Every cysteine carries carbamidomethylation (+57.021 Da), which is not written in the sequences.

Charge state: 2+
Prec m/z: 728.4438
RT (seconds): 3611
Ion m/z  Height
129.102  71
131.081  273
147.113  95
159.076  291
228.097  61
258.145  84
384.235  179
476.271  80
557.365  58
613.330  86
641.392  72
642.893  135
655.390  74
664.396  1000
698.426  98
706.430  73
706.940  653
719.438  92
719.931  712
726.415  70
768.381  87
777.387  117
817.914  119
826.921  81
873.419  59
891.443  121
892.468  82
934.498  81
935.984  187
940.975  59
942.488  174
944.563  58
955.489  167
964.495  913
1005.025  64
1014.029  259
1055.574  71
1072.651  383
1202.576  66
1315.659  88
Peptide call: (carb)-AIRPVYRPTIVK, unlikely, 35%
Observed mass: 1454.873 Da
Matched peaks:
719.931,precursor-NH3++
1072.651,y9
384.235,b3
147.113,y1
719.438,precursor-H2O++
655.390,b11++
129.102,y1-H2O
557.365,y5

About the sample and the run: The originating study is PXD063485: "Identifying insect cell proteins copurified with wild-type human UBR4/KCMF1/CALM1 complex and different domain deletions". Source organism: Trichoplusia ni. Sample details: strain: High Five cells; material: purified recombinant human UBR4/KCMF1/CALM1 complex with copurified insect proteins; extract: HisTrap affinity and size-exclusion purification. The protease used was trypsin. Spectra were acquired by HCD fragmentation; the instrument was Orbitrap Exploris 480.